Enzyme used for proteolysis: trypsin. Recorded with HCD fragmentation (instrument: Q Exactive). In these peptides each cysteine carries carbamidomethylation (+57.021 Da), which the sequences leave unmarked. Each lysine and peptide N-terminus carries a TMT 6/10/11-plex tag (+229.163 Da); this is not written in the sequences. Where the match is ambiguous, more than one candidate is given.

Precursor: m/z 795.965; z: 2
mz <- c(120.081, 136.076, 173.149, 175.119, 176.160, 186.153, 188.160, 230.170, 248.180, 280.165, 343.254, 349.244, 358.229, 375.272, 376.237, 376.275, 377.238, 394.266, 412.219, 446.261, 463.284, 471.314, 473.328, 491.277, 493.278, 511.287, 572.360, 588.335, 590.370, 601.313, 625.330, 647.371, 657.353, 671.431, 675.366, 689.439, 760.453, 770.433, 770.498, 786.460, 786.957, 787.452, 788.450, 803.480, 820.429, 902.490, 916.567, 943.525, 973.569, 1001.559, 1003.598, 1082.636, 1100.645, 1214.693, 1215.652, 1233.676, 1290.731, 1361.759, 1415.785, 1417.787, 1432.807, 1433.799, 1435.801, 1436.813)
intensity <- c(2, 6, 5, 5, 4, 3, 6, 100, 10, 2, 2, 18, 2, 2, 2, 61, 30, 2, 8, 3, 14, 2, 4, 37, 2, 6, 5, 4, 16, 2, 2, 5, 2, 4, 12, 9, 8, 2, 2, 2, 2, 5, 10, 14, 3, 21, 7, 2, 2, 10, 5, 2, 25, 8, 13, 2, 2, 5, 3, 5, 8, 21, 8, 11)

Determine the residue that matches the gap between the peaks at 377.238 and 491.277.
Spacing 114.039 -> asparagine (N), residue mass 114.043.

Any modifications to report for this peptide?
No, none to report.

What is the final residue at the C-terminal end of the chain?
Residue: lysine (K).

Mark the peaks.
120.08 -> immonium F | 230.17 -> intact tag | 349.24 -> a1 | 376.28 -> y1 | 377.24 -> b1 | 412.22 -> NPSL internal | 463.28 -> a2 | 491.28 -> b2 | 511.29 -> PSLNV internal | 572.36 -> y3-H2O | 588.34 -> b3 | 590.37 -> y3 | 647.37 -> a4 | 657.35 -> b4-H2O | 671.43 -> y4-H2O | 675.37 -> b4 | 689.44 -> y4 | 760.45 -> a5 | 770.43 -> b5-H2O | 786.46 -> y5-NH3 | 786.96 -> p-H2O^2+ | 787.45 -> p-NH3^2+ | 788.45 -> b5 | 803.48 -> y5 | 902.49 -> b6 | 916.57 -> y6 | 973.57 -> a7 | 1001.56 -> b7 | 1003.60 -> y7 | 1214.69 -> y9 | 1215.65 -> b9

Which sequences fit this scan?
FNPSLNVVDK
Reliability: 99%
Also possible: none

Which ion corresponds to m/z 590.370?
m/z: 590.370 | Ion: y3 | Description: the last 3 residues (VDK), charge 1+

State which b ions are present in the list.
b1, b2, b3, b4, b5, b6, b7 and b9.

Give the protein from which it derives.
Palmitoyltransferase ZDHHC13 (ZDHHC13, Q8IUH4), residues 205 to 214.